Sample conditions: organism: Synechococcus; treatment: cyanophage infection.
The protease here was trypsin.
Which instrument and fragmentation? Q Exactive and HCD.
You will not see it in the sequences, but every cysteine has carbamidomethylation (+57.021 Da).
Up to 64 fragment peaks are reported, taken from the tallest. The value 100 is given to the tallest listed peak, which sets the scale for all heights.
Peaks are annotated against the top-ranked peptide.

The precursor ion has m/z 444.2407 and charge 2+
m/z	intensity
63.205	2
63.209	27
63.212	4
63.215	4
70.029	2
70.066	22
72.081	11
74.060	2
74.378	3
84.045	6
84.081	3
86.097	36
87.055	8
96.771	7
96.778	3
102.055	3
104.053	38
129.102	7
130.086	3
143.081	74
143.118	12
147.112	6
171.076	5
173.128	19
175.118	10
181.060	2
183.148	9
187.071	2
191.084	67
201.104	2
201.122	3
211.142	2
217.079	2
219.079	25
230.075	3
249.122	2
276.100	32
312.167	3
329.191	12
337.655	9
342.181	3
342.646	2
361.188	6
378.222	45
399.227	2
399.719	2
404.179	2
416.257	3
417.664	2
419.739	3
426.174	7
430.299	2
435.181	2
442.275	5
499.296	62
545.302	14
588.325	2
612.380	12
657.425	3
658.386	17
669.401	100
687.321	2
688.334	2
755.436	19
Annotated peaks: Imm-P = 70.07, Imm-L/I = 86.10, Imm-M = 104.05, y1 = 175.12, a2 = 191.08, b2 = 219.08, b3 = 276.10, y3-NH3 = 312.17, y3 = 329.19, y4 = 442.28, y5 = 499.30, y6 = 612.38, y7 = 669.40
Match: AM[Oxidation]GIGIGPR
Confidence: 99%
Modifications: oxidation on M2; Monoisotopic mass: 886.4695 Da; Mass error: -3.0 ppm; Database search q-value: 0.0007; Observed mass: 886.467 Da; Termini: one end was not made by the enzyme; Stretches of unproven order: A1-M2, G7-P8